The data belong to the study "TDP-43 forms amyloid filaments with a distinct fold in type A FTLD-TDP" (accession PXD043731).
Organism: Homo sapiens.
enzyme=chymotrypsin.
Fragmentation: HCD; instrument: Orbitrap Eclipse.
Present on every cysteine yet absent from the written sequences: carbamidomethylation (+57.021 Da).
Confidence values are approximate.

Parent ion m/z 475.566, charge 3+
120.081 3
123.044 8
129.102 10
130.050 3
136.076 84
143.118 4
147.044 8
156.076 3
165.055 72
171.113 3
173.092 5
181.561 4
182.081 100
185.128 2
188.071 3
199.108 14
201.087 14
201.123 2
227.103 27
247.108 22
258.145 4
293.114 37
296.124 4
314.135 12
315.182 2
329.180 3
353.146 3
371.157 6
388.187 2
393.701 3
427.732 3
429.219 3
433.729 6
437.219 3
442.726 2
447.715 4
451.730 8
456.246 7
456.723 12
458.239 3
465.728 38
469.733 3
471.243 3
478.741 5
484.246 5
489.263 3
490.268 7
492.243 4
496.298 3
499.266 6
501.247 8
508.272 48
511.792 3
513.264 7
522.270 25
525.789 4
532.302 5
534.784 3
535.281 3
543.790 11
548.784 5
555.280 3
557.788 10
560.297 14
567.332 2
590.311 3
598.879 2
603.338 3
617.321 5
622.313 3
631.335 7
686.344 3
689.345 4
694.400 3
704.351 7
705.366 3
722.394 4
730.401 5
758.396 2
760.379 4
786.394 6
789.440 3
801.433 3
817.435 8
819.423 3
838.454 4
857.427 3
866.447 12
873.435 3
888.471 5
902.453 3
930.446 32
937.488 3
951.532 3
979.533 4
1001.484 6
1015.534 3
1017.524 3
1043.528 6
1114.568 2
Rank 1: RKM[+15.9949]GAPESGLAEY (almost certain)
PTMs: oxidation on M3 | Molecular formula: C60H97N17O21S | Calculated mass: 1423.6766 Da | Backbone bonds with an ion: 9 of 12 | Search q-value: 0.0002 | Protein match: Ferritin heavy chain (FTH1, P02794) | Protein positions: 157-169 | Taxon: Homo sapiens | Measured neutral mass: 1423.676 Da | Stretches of unproven order: R1-G4
Assigned peaks: {"immonium Y": 136.076, "GL-CO internal": 143.118, "GL internal": 171.113, "AE-CO internal": 173.092, "y1": 182.081, "LA internal": 185.128, "PE-CO internal": 199.108, "AE internal": 201.087, "PE internal": 227.103, "SGL internal": 258.145, "y2-H2O": 293.114, "PES-H2O internal": 296.124, "PES internal": 314.135, "b6++": 329.180, "PESG internal": 371.157, "b7++": 393.701, "b8++": 437.219, "b9-H2O++": 456.723, "b9++": 465.728, "b4": 489.263, "b5-CH4SO": 496.298, "b10-H2O++": 513.264, "b10++": 522.270, "a5": 532.302, "b11-H2O++": 548.784, "PESGLA internal": 555.280, "b11++": 557.788, "b5": 560.297, "b12++": 622.313, "b7-CH4SO": 722.394, "a7": 758.396, "b7": 786.394, "b9-CH4SO": 866.447, "b8": 873.435, "a9": 902.453, "b9": 930.446, "b10-CH4SO": 979.533, "a10": 1015.534, "b10": 1043.528, "b11": 1114.568}